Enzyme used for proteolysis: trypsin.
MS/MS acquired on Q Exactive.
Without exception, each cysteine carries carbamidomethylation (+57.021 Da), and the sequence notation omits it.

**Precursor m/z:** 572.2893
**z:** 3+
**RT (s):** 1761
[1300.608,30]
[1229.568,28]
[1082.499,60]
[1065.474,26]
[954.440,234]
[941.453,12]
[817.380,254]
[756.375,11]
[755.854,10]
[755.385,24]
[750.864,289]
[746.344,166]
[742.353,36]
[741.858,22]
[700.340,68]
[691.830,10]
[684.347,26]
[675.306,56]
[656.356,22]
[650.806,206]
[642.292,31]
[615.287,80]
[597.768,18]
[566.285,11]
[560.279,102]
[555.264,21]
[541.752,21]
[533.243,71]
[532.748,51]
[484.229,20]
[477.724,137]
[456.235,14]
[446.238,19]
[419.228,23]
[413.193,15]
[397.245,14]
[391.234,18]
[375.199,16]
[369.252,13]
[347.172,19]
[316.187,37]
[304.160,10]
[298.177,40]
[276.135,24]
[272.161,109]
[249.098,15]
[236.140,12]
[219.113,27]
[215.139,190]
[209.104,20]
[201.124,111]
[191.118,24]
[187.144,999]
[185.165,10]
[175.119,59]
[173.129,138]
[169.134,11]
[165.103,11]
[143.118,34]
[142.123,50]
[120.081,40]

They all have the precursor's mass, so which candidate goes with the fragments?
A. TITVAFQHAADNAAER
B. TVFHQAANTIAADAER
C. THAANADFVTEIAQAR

Final answer: A, TITVAFQHAADNAAER.

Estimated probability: 99%
Explained peaks:
120.081  imm(F)
173.129  internal TV-CO
175.119  y1
187.144  a2
191.118  internal AF-CO
201.124  internal TV
209.104  internal HA
215.139  b2
219.113  internal AF
272.161  internal TVA
276.135  internal FQ
298.177  b3-H2O
304.160  y2
316.187  b3
347.172  internal AFQ
375.199  y3
397.245  b4-H2O
413.193  internal FQH
419.228  internal TVAF
446.238  y4
477.724  y9(2+)
484.229  internal AFQH
532.748  y10-H2O(2+)
533.243  y10-NH3(2+)
541.752  y10(2+)
560.279  y5
566.285  prec-H2O(3+)
615.287  y11(2+)
642.292  y12-NH3(2+)
650.806  y12(2+)
675.306  y6
691.830  y13-NH3(2+)
700.340  y13(2+)
741.858  y14-H2O(2+)
742.353  y14-NH3(2+)
746.344  y7
750.864  y14(2+)
817.380  y8
954.440  y9
1065.474  y10-NH3
1082.499  y10
1229.568  y11
1300.608  y12